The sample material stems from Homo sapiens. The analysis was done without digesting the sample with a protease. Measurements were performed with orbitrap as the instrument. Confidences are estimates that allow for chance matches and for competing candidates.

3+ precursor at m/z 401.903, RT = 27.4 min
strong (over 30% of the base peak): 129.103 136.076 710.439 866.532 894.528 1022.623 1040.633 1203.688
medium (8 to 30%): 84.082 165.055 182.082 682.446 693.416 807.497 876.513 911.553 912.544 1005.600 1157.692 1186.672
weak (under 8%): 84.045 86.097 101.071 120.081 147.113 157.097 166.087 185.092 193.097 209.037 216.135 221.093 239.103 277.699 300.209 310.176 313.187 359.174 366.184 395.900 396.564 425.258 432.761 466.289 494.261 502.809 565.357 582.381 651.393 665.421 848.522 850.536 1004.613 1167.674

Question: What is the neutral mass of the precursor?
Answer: That works out to 1202.687 Da: (m/z − 1.00728) × 3.

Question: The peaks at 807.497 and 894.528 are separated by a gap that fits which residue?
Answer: Peak-to-peak difference 87.031; matches serine (S), residue mass 87.032.

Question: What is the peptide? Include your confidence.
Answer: RRLGVQPSKY
Estimated probability: 0.99

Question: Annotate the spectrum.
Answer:
ion	m/z
imm Q-NH3	84.05
imm K-NH3	84.08
imm L/I	86.10
imm Q	101.07
internal-GV-CO	129.10
imm Y	136.08
internal-GV	157.10
y1	182.08
internal-PS	185.09
internal-SK	216.14
y2	310.18
internal-PSK	313.19
precursor-H2O^3	395.90
b4-NH3	466.29
y4	494.26
b9-H2O^2	502.81
b5-NH3	565.36
b5	582.38
a6	682.45
b6-NH3	693.42
b6	710.44
b7	807.50
a8	866.53
b8-H2O	876.51
b8	894.53
b9-H2O	1004.61
b9-NH3	1005.60
b9	1022.62

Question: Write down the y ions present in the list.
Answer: y1, y2 and y4.